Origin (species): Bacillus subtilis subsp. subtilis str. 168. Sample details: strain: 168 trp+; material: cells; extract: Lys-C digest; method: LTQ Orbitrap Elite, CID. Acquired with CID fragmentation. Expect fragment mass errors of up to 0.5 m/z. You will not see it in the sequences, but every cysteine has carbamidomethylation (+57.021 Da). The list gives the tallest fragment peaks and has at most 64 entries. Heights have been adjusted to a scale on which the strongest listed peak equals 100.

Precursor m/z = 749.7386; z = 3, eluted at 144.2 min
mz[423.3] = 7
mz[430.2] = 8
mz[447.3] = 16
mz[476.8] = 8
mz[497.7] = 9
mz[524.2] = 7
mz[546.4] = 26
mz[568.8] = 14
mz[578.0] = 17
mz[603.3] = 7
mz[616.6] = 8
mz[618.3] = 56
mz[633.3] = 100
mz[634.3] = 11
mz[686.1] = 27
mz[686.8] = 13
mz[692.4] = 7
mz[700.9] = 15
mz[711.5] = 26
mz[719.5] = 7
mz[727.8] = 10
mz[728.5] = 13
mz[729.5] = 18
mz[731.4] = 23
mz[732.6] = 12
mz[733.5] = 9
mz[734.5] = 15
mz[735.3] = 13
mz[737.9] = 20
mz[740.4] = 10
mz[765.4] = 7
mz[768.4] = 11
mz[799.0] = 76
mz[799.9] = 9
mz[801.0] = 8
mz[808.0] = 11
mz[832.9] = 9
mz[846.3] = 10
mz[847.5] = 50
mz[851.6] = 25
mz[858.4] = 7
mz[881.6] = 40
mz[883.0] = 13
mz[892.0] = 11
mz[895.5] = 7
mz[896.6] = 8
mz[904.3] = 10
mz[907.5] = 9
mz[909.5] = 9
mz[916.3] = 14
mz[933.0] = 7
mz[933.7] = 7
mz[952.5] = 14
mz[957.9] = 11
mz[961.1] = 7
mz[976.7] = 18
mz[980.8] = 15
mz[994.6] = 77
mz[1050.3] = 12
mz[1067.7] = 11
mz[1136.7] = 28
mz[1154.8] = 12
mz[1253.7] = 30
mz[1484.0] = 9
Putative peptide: (carb)-GLVERIGIADSVFTISVNGEK
Confidence in the match: likely, 65%
Competing matches: nothing close
Neutral mass: 2246.194 Da
Assigned peaks: y4-NH3 at 430.2, y4 at 447.3, b9 2+ at 476.8, y5 at 546.4, b11-H2O 2+ at 568.8, b11 2+ at 578.0, b12-H2O 2+ at 618.3, y6 at 633.3, y6 13C at 634.3, b13 2+ at 700.9, b6 at 711.5, y14 2+ at 740.4, b7 at 768.4, b15-H2O 2+ at 799.0, b15 2+ at 808.0, y8 at 847.5, b16 2+ at 851.6, b8 at 881.6, b9 at 952.5, b18 2+ at 957.9, y9 at 994.6, b10 at 1067.7, b12 at 1253.7